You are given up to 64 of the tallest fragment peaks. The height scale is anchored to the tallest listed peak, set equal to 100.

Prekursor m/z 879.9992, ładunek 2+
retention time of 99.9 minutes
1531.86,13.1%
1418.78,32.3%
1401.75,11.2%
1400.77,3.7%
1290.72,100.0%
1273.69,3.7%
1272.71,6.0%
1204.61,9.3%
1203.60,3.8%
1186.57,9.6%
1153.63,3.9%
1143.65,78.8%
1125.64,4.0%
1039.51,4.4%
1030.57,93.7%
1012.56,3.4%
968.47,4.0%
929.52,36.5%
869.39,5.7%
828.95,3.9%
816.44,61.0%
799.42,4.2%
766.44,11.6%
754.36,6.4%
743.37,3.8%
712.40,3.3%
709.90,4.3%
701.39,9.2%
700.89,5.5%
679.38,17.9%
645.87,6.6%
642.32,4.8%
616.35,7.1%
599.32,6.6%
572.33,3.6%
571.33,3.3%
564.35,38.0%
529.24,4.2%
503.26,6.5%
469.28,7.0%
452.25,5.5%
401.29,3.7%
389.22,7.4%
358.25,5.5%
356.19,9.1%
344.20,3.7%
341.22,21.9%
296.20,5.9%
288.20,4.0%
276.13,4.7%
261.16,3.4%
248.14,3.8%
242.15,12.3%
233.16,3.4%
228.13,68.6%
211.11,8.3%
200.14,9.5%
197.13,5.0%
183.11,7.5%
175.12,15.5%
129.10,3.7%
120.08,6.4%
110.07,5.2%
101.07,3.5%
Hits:
#1 LNLQFLTIHDYLLR (firm)
Mods: none
Formula: C83H131N21O21
Mass error: +0.6 ppm
Intensity explained: 89%
Protein: Aquarius, putative (TGME49_314410, S8G2P7)
Location: 830-843
Taxon: Toxoplasma gondii
Neutral mass: 1757.984 Da
Order taken from the database: L1-N2
Marked peaks: 101.07 immonium Q, 110.07 immonium H, 120.08 immonium F, 175.12 y1, 200.14 a2, 211.11 b2-NH3, 228.13 b2, 233.16 int(FL-CO), 242.15 int(LQ), 248.14 int(QF-CO), 261.16 int(FL), 276.13 int(QF), 288.20 y2, 341.22 b3, 356.19 int(NLQ), 389.22 int(LQF), 401.29 y3, 452.25 b4-NH3, 469.28 b4, 503.26 int(NLQF), 529.24 int(IHDY), 564.35 y4, 572.33 y9++, 599.32 b5-NH3, 616.35 b5, 645.87 y10++, 679.38 y5, 700.89 y11-H2O++, 701.39 y11-NH3++, 709.90 y11++, 712.40 b6-NH3, 766.44 y12++, 799.42 y6-NH3, 816.44 y6, 929.52 y7, 1012.56 y8-H2O, 1030.57 y8, 1125.64 y9-H2O, 1143.65 y9, 1272.71 y10-H2O, 1273.69 y10-NH3, 1290.72 y10, 1400.77 y11-H2O, 1401.75 y11-NH3, 1418.78 y11, 1531.86 y12

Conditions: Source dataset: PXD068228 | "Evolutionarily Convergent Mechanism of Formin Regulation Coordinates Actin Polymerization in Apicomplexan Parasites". The origin of the sample is Toxoplasma gondii ME49. The digest was prepared with trypsin. The experiment used Orbitrap Eclipse as its mass spectrometer.